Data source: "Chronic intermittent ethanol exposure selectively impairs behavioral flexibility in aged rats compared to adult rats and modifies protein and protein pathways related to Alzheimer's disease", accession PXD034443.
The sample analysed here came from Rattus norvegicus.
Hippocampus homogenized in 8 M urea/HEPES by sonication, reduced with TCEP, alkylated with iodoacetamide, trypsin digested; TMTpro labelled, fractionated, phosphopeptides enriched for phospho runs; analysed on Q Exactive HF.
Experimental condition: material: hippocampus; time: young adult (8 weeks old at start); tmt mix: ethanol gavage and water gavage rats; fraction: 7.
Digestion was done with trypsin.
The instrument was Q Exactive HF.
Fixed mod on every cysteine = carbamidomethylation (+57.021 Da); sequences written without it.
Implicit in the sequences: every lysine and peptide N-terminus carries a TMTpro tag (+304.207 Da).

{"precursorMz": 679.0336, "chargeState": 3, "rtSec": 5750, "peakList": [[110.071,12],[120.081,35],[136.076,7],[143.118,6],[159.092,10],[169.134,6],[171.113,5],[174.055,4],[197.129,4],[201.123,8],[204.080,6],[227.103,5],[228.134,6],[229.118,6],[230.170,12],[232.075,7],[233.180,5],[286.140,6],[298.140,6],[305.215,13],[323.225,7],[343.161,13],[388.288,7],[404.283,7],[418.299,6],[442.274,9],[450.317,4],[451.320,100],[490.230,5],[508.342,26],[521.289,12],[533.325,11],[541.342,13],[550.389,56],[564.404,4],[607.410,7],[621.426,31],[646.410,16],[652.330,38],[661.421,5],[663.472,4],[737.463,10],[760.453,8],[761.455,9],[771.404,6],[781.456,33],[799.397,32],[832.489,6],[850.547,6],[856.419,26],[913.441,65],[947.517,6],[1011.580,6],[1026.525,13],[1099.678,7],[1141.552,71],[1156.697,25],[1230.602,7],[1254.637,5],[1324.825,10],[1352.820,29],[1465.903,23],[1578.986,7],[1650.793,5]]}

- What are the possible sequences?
  SEMFGGLDICAVK
Confidence: 99%
Not ruled out: none

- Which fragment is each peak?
  120.081 -> imm(F), 143.118 -> internal-GL-CO, 171.113 -> internal-GL, 201.123 -> internal-LD-CO, 204.080 -> internal-CA-CO, 228.134 -> internal-GGL, 229.118 -> internal-LD, 232.075 -> internal-CA, 286.140 -> internal-GLD, 305.215 -> intact tag, 343.161 -> internal-GGLD, 451.320 -> y1, 521.289 -> b2, 550.389 -> y2, 621.426 -> y3, 652.330 -> b3, 771.404 -> a4, 781.456 -> y4, 799.397 -> b4, 856.419 -> b5, 913.441 -> b6, 1026.525 -> b7, 1141.552 -> b8, 1254.637 -> b9

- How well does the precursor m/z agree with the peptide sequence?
  We calculate m/z 679.0331, so the error is +0.7 ppm.